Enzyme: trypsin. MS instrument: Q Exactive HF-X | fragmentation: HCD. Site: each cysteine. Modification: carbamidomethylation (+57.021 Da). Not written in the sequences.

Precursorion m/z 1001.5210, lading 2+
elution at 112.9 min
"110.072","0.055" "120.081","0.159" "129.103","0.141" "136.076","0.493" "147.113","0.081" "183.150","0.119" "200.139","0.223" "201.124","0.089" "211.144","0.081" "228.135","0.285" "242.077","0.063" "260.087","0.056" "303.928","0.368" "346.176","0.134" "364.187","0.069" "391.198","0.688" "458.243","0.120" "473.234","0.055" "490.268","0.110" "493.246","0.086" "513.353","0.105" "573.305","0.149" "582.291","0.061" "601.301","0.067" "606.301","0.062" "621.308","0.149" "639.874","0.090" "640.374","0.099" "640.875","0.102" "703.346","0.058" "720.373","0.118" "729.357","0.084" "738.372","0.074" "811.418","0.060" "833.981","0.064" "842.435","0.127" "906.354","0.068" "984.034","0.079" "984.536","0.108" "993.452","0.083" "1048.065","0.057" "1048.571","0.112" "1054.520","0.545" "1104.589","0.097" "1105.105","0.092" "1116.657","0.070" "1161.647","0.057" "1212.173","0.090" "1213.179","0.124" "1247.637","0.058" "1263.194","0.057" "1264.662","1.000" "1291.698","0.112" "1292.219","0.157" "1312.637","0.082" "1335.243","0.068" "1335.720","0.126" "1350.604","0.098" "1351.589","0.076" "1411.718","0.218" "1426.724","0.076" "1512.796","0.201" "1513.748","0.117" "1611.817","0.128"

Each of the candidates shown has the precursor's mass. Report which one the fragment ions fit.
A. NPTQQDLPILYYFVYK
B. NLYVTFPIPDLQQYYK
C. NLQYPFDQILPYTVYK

B (NLYVTFPIPDLQQYYK).

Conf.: 0.99
Fragment matches: 120.081 is F immonium; 129.103 is y1-H2O; 136.076 is Y immonium; 147.113 is y1; 183.150 is internal-PI-CO; 200.139 is a2; 201.124 is internal-VT; 211.144 is internal-PI; 228.135 is b2; 346.176 is internal-TFP; 364.187 is internal-YVT; 391.198 is b3; 473.234 is y3; 490.268 is b4; 573.305 is b5-H2O; 582.291 is internal-PDLQQ; 601.301 is y4; 720.373 is b6-H2O; 729.357 is y5; 738.372 is b6; 842.435 is y6; 1054.520 is y8; 1247.637 is y10-NH3; 1264.662 is y10; 1411.718 is y11; 1512.796 is y12; 1611.817 is y13